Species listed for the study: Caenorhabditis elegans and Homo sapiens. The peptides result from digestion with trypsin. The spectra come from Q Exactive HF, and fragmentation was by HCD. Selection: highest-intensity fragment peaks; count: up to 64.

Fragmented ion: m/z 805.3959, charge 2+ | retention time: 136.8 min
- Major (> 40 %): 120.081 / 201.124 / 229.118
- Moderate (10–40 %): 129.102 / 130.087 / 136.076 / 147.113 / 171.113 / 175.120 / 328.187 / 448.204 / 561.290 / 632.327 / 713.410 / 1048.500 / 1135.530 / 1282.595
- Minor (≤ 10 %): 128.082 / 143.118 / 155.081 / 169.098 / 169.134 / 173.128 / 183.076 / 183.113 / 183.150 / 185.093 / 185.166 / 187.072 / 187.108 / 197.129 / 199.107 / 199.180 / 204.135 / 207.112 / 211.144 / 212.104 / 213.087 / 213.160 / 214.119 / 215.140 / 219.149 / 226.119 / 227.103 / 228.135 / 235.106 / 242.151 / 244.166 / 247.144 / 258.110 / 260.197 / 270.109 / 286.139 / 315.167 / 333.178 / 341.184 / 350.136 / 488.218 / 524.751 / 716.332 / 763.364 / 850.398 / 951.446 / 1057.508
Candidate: DLVFSPTSMAIDEGK
Confidence: high
Mods: none | Elemental formula: C70H112N16O25S | Calculated monoisotopic mass: 1608.7705 Da | Precursor error: +4.2 ppm | Matched intensity: 72% | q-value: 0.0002 | Protein match: Low-density lipoprotein receptor-related protein (lrp-1, Q04833) | Taxon: Caenorhabditis elegans | Precursor neutral mass: 1608.777 Da
Fragment ions: Imm-F 120.081, y1-H2O 129.102, y1-NH3 130.087, y1 147.113, internal PT-CO 171.113, internal SP 185.093, internal LV-CO 185.166, internal EG 187.072, y2-NH3 187.108, internal PT 199.107, a2 201.124, y2 204.135, internal FS-CO 207.112, internal LV 213.160, internal VF-CO 219.149, b2 229.118, internal FS 235.106, internal VF 247.144, internal SPT 286.139, y3-H2O 315.167, b3 328.187, y3 333.178, y4 448.204, internal PTSMA 488.218, y10 2+ 524.751, y5 561.290, y6 632.327, y7 763.364, y8 850.398, y9 951.446, y10 1048.500, y11 1135.530, y12 1282.595